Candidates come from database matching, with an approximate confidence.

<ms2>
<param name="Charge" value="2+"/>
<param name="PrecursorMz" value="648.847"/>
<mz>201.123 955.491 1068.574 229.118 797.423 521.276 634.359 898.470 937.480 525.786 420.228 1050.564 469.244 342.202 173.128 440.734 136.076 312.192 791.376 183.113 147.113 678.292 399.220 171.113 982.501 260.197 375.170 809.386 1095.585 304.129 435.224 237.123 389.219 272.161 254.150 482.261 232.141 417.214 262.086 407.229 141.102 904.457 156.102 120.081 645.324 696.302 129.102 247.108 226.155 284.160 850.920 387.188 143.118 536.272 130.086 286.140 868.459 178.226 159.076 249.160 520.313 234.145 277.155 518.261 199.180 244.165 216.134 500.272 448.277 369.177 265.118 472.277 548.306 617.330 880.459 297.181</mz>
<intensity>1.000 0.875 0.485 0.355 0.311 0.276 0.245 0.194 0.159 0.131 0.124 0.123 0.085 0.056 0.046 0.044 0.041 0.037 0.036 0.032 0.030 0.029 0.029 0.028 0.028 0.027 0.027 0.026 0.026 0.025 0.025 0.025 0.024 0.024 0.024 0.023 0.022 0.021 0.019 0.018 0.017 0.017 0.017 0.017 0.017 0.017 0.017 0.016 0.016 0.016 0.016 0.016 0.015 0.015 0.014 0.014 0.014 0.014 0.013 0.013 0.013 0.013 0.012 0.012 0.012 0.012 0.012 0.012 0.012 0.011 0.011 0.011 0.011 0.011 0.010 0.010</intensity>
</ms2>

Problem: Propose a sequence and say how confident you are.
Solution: DILGTYITC[Carbamidomethyl]LK, 0.99

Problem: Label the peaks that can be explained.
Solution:
129.102,y1-18
130.086,y1-17
136.076,Imm-Y
143.118,LG-28 internal
147.113,y1
159.076,GT internal
171.113,LG internal
201.123,a2
229.118,b2
237.123,TY-28 internal
247.108,TY-18 internal
249.160,YI-28 internal
254.150,LGT-18 internal
260.197,y2
262.086,TC[Carbamidomethyl] internal
265.118,TY internal
272.161,LGT internal
277.155,YI internal
342.202,b3
375.170,ITC[Carbamidomethyl] internal
399.220,b4
420.228,y3
435.224,LGTY internal
440.734,y7-18^2
469.244,y8-18^2
472.277,a5
482.261,b5-18
500.272,b5
521.276,y4
525.786,y9-18^2
617.330,y5-17
634.359,y5
645.324,b6-18
797.423,y6
880.459,y7-18
898.470,y7
937.480,y8-18
955.491,y8
1050.564,y9-18
1068.574,y9

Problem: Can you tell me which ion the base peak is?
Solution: mz=201.123; ion=a2; description=the first 2 residues (DI), charge 1+, minus CO